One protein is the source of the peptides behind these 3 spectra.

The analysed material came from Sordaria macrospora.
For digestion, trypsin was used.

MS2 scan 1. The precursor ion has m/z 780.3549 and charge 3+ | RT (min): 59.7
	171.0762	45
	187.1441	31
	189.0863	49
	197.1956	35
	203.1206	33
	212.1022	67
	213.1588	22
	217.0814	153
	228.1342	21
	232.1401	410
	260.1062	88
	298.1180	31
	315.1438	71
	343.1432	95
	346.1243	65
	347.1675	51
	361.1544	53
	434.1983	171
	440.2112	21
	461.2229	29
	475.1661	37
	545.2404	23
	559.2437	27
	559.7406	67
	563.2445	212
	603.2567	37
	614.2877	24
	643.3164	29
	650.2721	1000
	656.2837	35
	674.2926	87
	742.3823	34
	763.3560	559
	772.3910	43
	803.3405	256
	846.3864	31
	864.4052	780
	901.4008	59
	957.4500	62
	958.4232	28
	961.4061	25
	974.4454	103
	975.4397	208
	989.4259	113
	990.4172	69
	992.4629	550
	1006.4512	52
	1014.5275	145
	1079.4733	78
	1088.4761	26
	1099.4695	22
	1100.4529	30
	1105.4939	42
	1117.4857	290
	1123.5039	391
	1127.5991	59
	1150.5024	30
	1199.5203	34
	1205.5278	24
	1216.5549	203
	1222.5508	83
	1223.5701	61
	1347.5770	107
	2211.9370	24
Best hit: TDEEKAEWQVMQTLSESDGR (confident)
Ions assigned:
* 189.0863 = a2
* 217.0814 = b2
* 228.1342 = internal-QV
* 232.1401 = y2
* 260.1062 = internal-MQ
* 315.1438 = internal-WQ
* 343.1432 = internal-MQT-H2O
* 346.1243 = b3
* 347.1675 = y3
* 361.1544 = internal-MQT
* 434.1983 = y4
* 475.1661 = b4
* 559.2437 = b9 2+
* 563.2445 = y5
* 603.2567 = b5
* 650.2721 = y6
* 656.2837 = b6-H2O
* 674.2926 = b6
* 763.3560 = y7
* 803.3405 = b7
* 846.3864 = y8-H2O
* 864.4052 = y8
* 974.4454 = y9-H2O
* 975.4397 = y9-NH3
* 989.4259 = b8
* 992.4629 = y9
* 1099.4695 = b9-H2O
* 1100.4529 = b9-NH3
* 1105.4939 = y10-H2O
* 1117.4857 = b9
* 1123.5039 = y10
* 1199.5203 = b10-NH3
* 1216.5549 = b10
* 1347.5770 = b11

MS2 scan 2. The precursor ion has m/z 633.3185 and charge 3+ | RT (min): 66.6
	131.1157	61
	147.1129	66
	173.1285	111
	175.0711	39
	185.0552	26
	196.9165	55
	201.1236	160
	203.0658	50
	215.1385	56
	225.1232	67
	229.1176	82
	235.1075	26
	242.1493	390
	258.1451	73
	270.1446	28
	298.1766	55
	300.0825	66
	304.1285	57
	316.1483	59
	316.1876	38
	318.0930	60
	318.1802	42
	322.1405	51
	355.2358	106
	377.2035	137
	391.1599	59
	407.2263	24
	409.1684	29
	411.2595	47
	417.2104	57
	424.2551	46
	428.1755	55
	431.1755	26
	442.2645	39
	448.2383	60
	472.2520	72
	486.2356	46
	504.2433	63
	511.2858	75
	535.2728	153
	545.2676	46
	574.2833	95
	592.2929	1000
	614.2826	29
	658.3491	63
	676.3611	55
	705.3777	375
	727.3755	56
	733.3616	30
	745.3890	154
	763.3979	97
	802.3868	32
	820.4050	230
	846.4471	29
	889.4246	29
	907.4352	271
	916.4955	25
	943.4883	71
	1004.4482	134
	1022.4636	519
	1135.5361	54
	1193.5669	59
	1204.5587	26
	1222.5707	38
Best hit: LQISSFSIDSDIGSATEK (confident)
Ions assigned:
* 147.1129 = y1
* 173.1285 = internal-IS-CO
* 175.0711 = internal-SS
* 185.0552 = internal-DS-H2O
* 201.1236 = internal-IS
* 203.0658 = internal-DS
* 225.1232 = b2-NH3
* 229.1176 = internal-ID
* 235.1075 = internal-SF
* 242.1493 = b2
* 258.1451 = y2-H2O
* 300.0825 = internal-DSD-H2O
* 304.1285 = internal-SSF-H2O
* 316.1483 = internal-SID
* 318.0930 = internal-DSD
* 322.1405 = internal-SSF
* 355.2358 = b3
* 377.2035 = y3
* 409.1684 = internal-SSFS
* 424.2551 = b4-H2O
* 431.1755 = internal-IDSD
* 442.2645 = b4
* 448.2383 = y4
* 511.2858 = b5-H2O
* 535.2728 = y5
* 574.2833 = y6-H2O
* 592.2929 = y6
* 658.3491 = b6-H2O
* 676.3611 = b6
* 705.3777 = y7
* 745.3890 = b7-H2O
* 763.3979 = b7
* 802.3868 = y8-H2O
* 820.4050 = y8
* 889.4246 = y9-H2O
* 907.4352 = y9
* 1004.4482 = y10-H2O
* 1022.4636 = y10
* 1135.5361 = y11
* 1193.5669 = b11
* 1204.5587 = y12-H2O
* 1222.5707 = y12

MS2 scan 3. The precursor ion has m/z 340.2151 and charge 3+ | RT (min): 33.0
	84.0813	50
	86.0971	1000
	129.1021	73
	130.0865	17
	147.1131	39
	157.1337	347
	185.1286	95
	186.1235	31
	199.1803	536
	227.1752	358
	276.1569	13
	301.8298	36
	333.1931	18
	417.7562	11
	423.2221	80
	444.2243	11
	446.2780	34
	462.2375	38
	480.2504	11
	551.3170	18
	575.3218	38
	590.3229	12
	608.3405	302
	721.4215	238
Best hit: ALILGKFEK (confident)
Ions assigned:
* 84.0813 = imm. K-NH3
* 86.0971 = imm. L/I
* 129.1021 = y1-H2O
* 130.0865 = y1-NH3
* 147.1131 = y1
* 157.1337 = a2
* 185.1286 = b2
* 186.1235 = internal-GK
* 199.1803 = internal-LI-CO
* 227.1752 = internal-LI
* 276.1569 = y2
* 333.1931 = internal-GKF
* 417.7562 = y7 2+
* 423.2221 = y3
* 446.2780 = internal-LGKF
* 462.2375 = internal-GKFE
* 551.3170 = y4
* 590.3229 = y5-H2O
* 608.3405 = y5
* 721.4215 = y6

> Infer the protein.
Protein transport protein SEC31 (SMACR_06728, A0A8S8ZL78).

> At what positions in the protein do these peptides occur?
LQISSFSIDSDIGSATEK (384-401), TDEEKAEWQVMQTLSESDGR (424-443), ALILGKFEK (539-547).

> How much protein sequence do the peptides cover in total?
A total of 47 of 1226 residues (4%).